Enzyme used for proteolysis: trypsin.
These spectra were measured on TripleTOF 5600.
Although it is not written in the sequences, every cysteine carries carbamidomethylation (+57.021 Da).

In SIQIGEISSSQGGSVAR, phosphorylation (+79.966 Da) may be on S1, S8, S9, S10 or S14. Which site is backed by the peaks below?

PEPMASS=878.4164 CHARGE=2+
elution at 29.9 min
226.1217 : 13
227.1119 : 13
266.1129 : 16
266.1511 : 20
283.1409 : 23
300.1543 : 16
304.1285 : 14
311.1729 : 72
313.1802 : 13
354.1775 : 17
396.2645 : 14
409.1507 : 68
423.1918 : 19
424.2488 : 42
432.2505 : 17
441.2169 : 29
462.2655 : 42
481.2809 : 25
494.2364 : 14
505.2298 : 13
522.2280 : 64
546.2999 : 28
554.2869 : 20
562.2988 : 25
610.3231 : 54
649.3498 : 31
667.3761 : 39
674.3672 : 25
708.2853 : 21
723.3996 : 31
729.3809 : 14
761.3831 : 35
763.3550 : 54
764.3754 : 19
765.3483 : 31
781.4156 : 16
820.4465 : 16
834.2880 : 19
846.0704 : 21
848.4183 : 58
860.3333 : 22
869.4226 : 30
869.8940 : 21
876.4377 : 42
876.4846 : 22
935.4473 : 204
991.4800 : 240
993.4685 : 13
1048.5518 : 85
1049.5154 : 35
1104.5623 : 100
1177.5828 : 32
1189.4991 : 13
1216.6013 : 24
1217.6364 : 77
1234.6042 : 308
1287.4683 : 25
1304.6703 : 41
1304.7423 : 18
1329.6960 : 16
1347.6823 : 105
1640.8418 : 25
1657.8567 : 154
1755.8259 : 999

With the modification at S1, the peptide reads S(+79.97)IQIGEISSSQGGSVAR. Judged by y10 at 935.4473, y13 at 1234.6042 and y14 at 1347.6823, the fit is to S1 and not to S8. Placement on S1 fits y10 at 935.4473, y13 at 1234.6042 and y14 at 1347.6823; placement on S9 does not. The site that agrees with y10 at 935.4473, y13 at 1234.6042 and y14 at 1347.6823 is S1 and not S10.

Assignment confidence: almost certain
Peaks accounted for:
300.1543  internal-IGE
311.1729  b3-H3PO4
409.1507  b3
424.2488  b4-H3PO4
432.2505  y4
481.2809  b5-H3PO4
494.2364  a4
522.2280  b4
546.2999  y6
610.3231  b6-H3PO4
674.3672  y7
708.2853  b6
723.3996  b7-H3PO4
729.3809  y15-H2O++
761.3831  y8
848.4183  y9
869.4226  parent-H2O++
869.8940  parent-NH3++
935.4473  y10
1048.5518  y11
1177.5828  y12
1216.6013  y13-H2O
1234.6042  y13
1329.6960  y14-H2O
1347.6823  y14
1755.8259  parent